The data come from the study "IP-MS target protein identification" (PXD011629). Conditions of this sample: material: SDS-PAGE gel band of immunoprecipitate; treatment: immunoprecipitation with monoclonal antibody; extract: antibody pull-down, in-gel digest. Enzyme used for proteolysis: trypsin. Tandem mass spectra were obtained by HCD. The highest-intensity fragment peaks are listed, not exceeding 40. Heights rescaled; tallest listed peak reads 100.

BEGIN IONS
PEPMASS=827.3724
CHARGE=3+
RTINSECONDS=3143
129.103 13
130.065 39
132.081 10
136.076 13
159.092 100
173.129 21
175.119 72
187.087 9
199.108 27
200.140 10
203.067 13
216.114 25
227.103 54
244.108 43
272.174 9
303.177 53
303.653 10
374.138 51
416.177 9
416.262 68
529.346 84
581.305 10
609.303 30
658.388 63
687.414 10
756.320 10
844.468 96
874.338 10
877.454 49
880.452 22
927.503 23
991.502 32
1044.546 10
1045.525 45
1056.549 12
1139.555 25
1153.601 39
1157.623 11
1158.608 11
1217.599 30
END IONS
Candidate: GWTGQESLSDSDPEM(ox)WELLQR
Chance of being right: 0.90
Modifications: oxidation on M15 | Elemental formula: C106H158N28O39S | Precursor mass error: -0.3 ppm | Intensity explained: 73% | Bond coverage: 9 of 20 | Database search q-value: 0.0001 | Species: Homo sapiens | Precursor neutral mass: 2479.095 Da
Assignments: immonium W 159.092 | y1 175.119 | int. PE-CO 199.108 | int. SD 203.067 | a2 216.114 | int. PE 227.103 | b2 244.108 | y2 303.177 | int. PEM(ox) 374.138 | int. TGQE 416.177 | y3 416.262 | y4 529.346 | y9^2 609.303 | y5 658.388 | y6 844.468 | y7-CH4SO 927.503 | y7 991.502 | y8-CH4SO 1056.549 | y9-CH4SO 1153.601 | y9 1217.599